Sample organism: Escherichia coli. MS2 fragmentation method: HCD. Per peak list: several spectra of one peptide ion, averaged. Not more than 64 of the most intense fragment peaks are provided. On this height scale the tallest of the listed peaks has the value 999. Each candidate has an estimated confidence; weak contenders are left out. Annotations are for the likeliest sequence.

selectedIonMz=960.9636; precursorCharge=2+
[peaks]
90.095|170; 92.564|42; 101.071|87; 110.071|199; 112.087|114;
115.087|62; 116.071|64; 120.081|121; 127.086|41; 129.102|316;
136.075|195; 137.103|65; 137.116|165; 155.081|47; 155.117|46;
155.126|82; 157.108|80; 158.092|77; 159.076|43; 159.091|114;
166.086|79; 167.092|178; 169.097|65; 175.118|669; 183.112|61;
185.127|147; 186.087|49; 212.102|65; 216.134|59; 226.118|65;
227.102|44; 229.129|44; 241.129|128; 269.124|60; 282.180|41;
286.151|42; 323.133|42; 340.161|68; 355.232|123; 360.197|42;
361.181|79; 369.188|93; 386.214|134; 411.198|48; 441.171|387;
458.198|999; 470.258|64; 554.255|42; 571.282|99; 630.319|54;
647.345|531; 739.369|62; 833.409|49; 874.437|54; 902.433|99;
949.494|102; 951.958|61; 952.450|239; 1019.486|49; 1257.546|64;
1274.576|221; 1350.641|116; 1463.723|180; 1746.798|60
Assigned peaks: {"y1": 175.118, "y3": 361.181, "y6": 647.345, "y8": 833.409, "y9": 1019.486, "y12": 1350.641, "y13": 1463.723, "b2": 286.151, "b4": 458.198, "b5": 571.282, "b7": 739.369, "b8": 902.433, "b11": 1274.576, "b16": 1746.798, "y1-18": 157.108, "y1-17": 158.092, "y6-17": 630.319, "b2-17": 269.124, "b4-17": 441.171, "b5-17": 554.255, "b11-17": 1257.546, "a8": 874.437, "precursor-18^2": 951.958, "precursor-17^2": 952.450, "int. AS": 159.076, "int. PA": 169.097, "int. SK": 216.134, "int. LPA": 282.180, "imm. R-17": 112.087, "imm. Y": 136.075, "imm. W": 159.091}
Plausible peptides:
1. REGDLPAYWADASKADR: 99%
Modified residues: none
Chemical formula: C83H125N25O28
Backbone bonds with an ion: 9 of 16
Protein match: UDP-glucose 4-epimerase (galE, P09147)
Organism: Escherichia coli
Order not shown by the fragments: R1-E2, G3-D4, P6-A7, A10-D11, A12-K14, A15-D16